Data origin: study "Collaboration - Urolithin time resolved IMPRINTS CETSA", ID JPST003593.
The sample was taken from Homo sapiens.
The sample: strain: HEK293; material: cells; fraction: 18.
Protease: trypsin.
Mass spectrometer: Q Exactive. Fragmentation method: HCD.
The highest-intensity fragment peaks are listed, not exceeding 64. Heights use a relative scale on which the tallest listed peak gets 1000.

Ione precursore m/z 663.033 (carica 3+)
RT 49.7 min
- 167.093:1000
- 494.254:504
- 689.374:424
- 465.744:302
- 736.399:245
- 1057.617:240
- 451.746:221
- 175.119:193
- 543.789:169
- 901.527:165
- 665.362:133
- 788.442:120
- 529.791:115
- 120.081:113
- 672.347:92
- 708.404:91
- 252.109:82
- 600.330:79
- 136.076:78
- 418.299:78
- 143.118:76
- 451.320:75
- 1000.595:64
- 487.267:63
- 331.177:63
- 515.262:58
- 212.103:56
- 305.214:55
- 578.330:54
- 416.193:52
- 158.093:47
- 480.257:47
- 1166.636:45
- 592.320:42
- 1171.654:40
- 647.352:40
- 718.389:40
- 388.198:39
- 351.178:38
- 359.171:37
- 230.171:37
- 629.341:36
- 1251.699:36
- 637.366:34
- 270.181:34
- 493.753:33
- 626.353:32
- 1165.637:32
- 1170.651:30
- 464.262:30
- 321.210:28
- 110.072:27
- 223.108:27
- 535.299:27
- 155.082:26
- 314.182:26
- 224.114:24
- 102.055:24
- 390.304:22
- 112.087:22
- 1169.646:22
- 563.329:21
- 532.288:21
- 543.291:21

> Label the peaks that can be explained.
y1 175.119 | y5 535.299 | y6 592.320 | y7 689.374 | y8 788.442 | y9 901.527 | y10 1000.595 | y11 1057.617 | y12 1251.699 | y12++ 626.353 | b1 418.299 | b2 578.330 | b3 665.362 | b4 736.399 | b5++ 465.744 | b6++ 494.254 | b7++ 543.789 | b8++ 600.330 | y1-NH3 158.093 | y3-NH3 314.182 | y7-NH3 672.347 | b3-H2O 647.352 | b4-H2O 718.389 | a1 390.304 | a3 637.366 | a4 708.404 | internal-PG 155.082 | internal-PGG 212.103 | internal-H(cam)G-CO 224.114 | internal-H(cam)G 252.109 | internal-GVL 270.181 | internal-H(cam)GV 351.178 | internal-PGGF 359.171 | internal-PGGFG 416.193 | internal-H(cam)GVL 464.262 | internal-PGGFGV 515.262 | imm(H) 110.072 | imm(R-NH3) 112.087 | imm(F) 120.081 | whole tag 305.214

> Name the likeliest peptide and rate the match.
(tmtpro)-LC(cam)SAH(cam)GVLVPGGFGVR
Match confidence: very likely